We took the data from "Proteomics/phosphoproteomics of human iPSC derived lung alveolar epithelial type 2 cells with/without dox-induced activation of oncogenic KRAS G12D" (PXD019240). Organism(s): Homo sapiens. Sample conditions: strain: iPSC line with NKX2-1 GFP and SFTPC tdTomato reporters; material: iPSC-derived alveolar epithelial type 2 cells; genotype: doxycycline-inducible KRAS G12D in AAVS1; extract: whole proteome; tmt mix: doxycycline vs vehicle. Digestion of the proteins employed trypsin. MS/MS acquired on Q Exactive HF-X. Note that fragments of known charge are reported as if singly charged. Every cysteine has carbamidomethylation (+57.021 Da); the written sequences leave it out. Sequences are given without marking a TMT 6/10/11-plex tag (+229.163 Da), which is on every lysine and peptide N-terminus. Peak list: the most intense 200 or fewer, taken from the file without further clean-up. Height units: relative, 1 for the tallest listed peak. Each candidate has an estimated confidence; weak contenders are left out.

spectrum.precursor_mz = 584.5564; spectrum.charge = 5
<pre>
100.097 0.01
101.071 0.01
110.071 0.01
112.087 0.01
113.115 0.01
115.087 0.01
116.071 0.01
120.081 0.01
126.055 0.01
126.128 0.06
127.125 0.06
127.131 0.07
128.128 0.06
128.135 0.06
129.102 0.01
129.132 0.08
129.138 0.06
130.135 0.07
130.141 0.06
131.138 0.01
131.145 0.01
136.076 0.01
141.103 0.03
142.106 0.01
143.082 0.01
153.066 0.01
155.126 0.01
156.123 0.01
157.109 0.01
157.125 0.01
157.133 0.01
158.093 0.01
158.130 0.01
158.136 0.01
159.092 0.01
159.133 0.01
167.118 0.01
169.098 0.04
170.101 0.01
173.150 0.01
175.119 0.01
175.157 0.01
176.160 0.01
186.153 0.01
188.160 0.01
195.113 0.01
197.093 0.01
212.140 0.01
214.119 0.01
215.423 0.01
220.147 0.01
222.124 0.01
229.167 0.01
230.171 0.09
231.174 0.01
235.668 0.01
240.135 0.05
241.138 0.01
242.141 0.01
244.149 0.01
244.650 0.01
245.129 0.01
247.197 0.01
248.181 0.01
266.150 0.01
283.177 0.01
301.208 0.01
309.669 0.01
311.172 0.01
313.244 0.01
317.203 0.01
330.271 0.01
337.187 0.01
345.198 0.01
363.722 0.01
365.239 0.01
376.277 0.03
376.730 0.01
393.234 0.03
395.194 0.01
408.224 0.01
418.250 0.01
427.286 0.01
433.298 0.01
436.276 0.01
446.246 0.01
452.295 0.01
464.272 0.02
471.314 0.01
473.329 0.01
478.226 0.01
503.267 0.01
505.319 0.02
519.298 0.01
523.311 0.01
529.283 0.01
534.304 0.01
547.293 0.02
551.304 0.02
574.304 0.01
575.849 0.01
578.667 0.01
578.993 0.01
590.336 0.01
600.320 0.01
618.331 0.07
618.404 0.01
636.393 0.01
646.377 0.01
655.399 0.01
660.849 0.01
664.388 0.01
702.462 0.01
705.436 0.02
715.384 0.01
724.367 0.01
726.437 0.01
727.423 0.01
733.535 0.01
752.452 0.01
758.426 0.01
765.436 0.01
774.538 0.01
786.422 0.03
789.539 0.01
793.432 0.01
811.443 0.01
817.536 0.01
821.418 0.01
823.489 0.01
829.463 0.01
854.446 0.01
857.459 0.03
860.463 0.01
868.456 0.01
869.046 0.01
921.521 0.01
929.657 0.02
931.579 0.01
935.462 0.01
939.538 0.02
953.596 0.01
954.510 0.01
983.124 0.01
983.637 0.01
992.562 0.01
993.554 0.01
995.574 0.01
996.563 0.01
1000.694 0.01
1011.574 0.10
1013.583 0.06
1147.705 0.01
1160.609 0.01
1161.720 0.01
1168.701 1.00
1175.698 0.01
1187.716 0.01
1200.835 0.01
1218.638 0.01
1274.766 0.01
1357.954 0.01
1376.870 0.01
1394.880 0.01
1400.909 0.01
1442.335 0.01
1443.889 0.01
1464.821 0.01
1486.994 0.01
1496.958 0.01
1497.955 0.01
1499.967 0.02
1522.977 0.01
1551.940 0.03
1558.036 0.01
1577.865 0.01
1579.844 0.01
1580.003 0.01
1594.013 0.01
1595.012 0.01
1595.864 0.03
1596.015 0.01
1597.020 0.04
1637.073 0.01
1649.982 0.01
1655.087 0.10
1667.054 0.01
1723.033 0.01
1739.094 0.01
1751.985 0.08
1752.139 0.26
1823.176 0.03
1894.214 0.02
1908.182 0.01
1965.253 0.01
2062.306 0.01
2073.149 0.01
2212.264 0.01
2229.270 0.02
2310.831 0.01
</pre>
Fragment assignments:
376.277 y1
733.535 y2
929.657 y4
1000.694 y5
1357.954 y6
1486.994 y7
1558.036 y8
1655.087 y9
1752.139 y10
1823.176 y11
1894.214 y12
1965.253 y13
983.124 y13++
2062.306 y14
317.203 b1
446.246 b2
547.293 b3
618.331 b4
715.384 b5
786.422 b6
857.459 b7
954.510 b8
1637.073 y9-H2O
529.283 b3-H2O
600.320 b4-H2O
418.250 a2
519.298 a3
590.336 a4
758.426 a6
829.463 a7
214.119 internal AAA
240.135 internal APA
266.150 internal APP
311.172 internal APAA
337.187 internal PAAP
395.194 internal PPAE
408.224 internal PAAPA
655.399 internal PAEK
726.437 internal PAEKA
752.452 internal PPAEK
823.489 internal PPAEKA
230.171 tag ion
126.128 reporter ion
127.125 reporter ion
127.131 reporter ion
128.128 reporter ion
128.135 reporter ion
129.132 reporter ion
129.138 reporter ion
130.135 reporter ion
130.141 reporter ion
131.138 reporter ion
131.145 reporter ion
231.174 tag ion iso1
241.138 internal APA iso1
242.141 internal APA iso2
Ranked matches: {"SETAPAAPAAAPPAEKAPVKK": "99%"}
Molecular formula: C121[13C]16H228N28[15N]4O36
Calculated mass: 2917.7412 Da
Matched intensity: 44%
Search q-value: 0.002
Source protein: Histone H1.2 (H1-2, P16403)
Organism: Homo sapiens
Residues the ladder does not order: P18-V19